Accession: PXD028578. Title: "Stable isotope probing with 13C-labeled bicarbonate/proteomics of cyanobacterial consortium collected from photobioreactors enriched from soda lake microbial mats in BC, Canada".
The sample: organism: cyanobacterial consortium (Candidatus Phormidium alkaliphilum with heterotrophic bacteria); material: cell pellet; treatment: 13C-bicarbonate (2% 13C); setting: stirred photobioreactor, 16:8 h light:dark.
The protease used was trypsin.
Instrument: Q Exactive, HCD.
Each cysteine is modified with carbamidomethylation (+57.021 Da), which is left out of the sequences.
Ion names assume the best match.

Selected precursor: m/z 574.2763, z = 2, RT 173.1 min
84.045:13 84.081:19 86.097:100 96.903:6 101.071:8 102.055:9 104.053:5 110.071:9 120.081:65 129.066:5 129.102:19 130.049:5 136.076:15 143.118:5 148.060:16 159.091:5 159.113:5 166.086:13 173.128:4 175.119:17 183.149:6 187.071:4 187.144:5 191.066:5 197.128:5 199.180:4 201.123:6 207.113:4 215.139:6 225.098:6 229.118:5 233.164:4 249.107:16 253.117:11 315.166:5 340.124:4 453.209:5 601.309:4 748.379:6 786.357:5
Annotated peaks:
148.06 y1+ +E
249.11 y2+ +T
225.10 b2+ +SH
340.12 b3+ +D
453.21 b4+ +L
786.36 b6+ +WF
130.05 y1-H2O+
187.14 int(LT-CO)
197.13 int(LT-H2O)
201.12 int(DL-CO)
215.14 int(LT)
229.12 int(DL)
84.05 immonium E-H2O
86.10 immonium L/I
102.06 immonium E
110.07 immonium H
120.08 immonium F
159.09 immonium W
Sequences that fit:
* SHDLWFLTE [secure, 99%]
Error: +3.0 ppm | Intensity explained: 62% | Bonds covered: 6 of 8 | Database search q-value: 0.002 | Observed mass: 1146.538 Da | Peptide ends: one end was not made by the enzyme | Order not fixed by the main ion series: S1-H2, W5-F6